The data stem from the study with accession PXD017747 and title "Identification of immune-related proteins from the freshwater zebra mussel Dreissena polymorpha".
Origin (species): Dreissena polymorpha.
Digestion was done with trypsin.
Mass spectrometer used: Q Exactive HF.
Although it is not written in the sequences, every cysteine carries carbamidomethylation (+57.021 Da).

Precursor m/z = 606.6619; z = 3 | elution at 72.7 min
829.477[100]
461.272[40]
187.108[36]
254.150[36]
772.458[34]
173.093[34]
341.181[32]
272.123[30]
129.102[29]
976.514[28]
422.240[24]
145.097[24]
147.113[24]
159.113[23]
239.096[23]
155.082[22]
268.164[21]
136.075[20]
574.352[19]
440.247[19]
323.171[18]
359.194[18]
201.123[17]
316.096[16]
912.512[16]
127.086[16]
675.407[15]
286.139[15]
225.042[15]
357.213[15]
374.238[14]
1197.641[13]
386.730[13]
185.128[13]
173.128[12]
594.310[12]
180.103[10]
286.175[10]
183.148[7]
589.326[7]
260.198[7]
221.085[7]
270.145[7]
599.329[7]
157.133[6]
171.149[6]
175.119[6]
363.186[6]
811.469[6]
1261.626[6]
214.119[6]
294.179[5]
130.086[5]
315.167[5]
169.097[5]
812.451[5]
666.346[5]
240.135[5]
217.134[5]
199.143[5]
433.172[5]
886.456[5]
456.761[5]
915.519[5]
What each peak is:
147.113 → y1
260.198 → y2
374.238 → y3
461.272 → y4
574.352 → y5
675.407 → y6
772.458 → y7
386.730 → y7²⁺
829.477 → y8
976.514 → y9
173.093 → b2
359.194 → b4
129.102 → y1-H2O
130.086 → y1-NH3
357.213 → y3-NH3
811.469 → y8-H2O
812.451 → y8-NH3
912.512 → y9-CH4SO
594.310 → y11-NH3²⁺
1197.641 → y12-CH4SO
155.082 → b2-H2O
254.150 → b3-H2O
341.181 → b4-H2O
440.247 → b5-H2O
145.097 → a2
159.113 → int VS-CO
169.097 → int VS-H2O
171.149 → int VV-CO
173.128 → int TV-CO
187.108 → int VS
199.143 → int VV
201.123 → int TV
268.164 → int VSV-H2O
272.123 → int VGD
286.139 → int GDI
286.175 → int VSV
315.167 → int LSN
Putative peptide: ATVSVVGDIM[Oxidation]GPTLSNLK, probability 0.99
Formula: C78H136N20O27S | Calculated mass: 1816.9605 Da | Matched intensity: 75% | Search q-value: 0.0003 | Protein's organism: Dreissena polymorpha | Neutral mass: 1816.964 Da | Stretches of unproven order: A1-T2, V3-S4, V5-I9